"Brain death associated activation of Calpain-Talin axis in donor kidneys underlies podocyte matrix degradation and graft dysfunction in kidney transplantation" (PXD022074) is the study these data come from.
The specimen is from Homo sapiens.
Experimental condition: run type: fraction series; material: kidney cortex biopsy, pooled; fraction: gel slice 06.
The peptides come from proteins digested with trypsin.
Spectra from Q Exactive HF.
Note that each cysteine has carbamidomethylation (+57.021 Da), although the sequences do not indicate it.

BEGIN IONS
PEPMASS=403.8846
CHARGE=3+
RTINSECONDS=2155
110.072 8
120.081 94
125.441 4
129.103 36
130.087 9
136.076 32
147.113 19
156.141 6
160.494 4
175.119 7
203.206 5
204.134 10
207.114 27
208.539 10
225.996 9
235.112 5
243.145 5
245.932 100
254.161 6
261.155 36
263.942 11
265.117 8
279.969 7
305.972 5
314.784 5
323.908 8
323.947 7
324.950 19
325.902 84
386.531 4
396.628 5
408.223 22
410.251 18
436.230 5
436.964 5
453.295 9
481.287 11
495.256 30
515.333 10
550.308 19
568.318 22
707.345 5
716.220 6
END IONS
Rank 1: RPVGASFSFGGK (high, 99%)
PTMs: none; Monoisotopic mass: 1208.6302 Da; Error: +1.5 ppm; Intensity explained: 46%; Cleavages seen: 9 of 11; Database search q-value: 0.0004; Source protein: Protein transport protein Sec31A (SEC31A, O94979); Location: 392-403; Taxon: Homo sapiens; Order taken from the database: R1-P2, V3-G4
Matched peaks: {"y1 +K": 147.11, "y2 +G": 204.13, "y3 +G": 261.16, "y4 +F": 408.22, "y5 +S": 495.26, "b2 +RP": 254.16, "b4 +VG": 410.25, "b5 +A": 481.29, "b6 +S": 568.32, "y1-H2O": 129.10, "y1-NH3": 130.09, "y3-H2O": 243.15, "b6-H2O": 550.31, "a5": 453.30, "imm. F": 120.08}